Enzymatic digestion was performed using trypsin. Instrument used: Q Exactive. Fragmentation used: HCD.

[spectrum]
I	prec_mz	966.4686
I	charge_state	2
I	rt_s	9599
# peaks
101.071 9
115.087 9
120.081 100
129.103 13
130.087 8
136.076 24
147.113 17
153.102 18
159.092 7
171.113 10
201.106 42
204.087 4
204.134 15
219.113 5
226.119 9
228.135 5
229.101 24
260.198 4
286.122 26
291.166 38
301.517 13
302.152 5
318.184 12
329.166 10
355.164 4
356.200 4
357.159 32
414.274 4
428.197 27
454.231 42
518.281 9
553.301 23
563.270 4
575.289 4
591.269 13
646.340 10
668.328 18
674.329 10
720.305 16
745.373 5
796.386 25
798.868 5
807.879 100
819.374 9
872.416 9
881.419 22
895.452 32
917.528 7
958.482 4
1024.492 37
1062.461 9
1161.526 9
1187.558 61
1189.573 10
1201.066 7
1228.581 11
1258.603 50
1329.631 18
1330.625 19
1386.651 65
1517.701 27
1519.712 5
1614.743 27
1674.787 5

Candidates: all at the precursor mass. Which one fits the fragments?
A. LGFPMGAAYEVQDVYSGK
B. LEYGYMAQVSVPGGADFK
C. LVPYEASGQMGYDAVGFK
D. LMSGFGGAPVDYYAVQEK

Answer: A
Matched ions (b and y): 21 for A, 1 for B, 2 for C and 1 for D.

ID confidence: confident
Identified fragments: y1 +K = 147.11, y2 +G = 204.13, y3 +S = 291.17, y4 +Y = 454.23, y5 +V = 553.30, y6 +D = 668.33, y7 +Q = 796.39, y8 +V = 895.45, y9 +E = 1024.49, y10 +Y = 1187.56, y11 +A = 1258.60, y12 +A = 1329.63, y13 +G = 1386.65, y14 +M = 1517.70, y15 +P = 1614.74, y15++ = 807.88, y16++ +F = 881.42, b2 +LG = 171.11, b3 +F = 318.18, b7 = 674.33, b8 +A = 745.37, y1-H2O = 129.10, y1-NH3 = 130.09, y15-H2O++ = 798.87, y16-H2O++ = 872.42, b2-H2O = 153.10, a7 = 646.34, PM-CO internal = 201.11, VQ internal = 228.14, PM internal = 229.10, PMG internal = 286.12, GFP internal = 302.15, PMGA internal = 357.16, PMGAA internal = 428.20, immonium Q = 101.07, immonium F = 120.08, immonium Y = 136.08, y12 isotope = 1330.63